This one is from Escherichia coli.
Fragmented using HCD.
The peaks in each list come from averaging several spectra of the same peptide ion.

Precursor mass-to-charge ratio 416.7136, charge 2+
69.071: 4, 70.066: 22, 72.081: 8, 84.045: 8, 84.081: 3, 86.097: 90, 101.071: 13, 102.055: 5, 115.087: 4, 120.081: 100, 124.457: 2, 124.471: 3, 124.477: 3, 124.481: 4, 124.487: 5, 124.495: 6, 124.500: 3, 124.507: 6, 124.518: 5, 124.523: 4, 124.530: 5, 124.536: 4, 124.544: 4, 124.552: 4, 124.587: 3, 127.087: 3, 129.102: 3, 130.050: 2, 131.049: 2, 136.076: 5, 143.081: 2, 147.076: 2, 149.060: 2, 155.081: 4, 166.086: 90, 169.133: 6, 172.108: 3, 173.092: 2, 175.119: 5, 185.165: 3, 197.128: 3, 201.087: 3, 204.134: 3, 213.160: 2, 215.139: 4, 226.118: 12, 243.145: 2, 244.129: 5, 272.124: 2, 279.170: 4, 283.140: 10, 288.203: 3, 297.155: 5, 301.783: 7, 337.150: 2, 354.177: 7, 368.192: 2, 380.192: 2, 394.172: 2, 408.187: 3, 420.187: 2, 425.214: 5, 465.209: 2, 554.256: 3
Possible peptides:
1. GPQAAEIF	near certain, 99%
Modifications: none; Chemical formula: C38H57N9O12; Intensity explained: 73%; Protein: Molybdate-binding protein ModA (modA, P37329)
Ions assigned: 120.081 is Imm-F, 166.086 is y(1), 86.097 is Imm-L/I, 70.066 is Imm-P, 101.071 is Imm-Q, 226.118 is internal PQ, 283.140 is b(3), 84.045 is Imm-E-H2O, 354.177 is b(4), 102.055 is Imm-E, 425.214 is b(5), 297.155 is internal PQA, 279.170 is y(2), 115.087 is internal AA-CO, 155.081 is b(2), 201.087 is internal AE, 127.087 is a(2), 554.256 is b(6), 272.124 is internal AAE, 368.192 is internal PQAA, 143.081 is internal AA, 337.150 is b(4)-NH3, 173.092 is internal AE-CO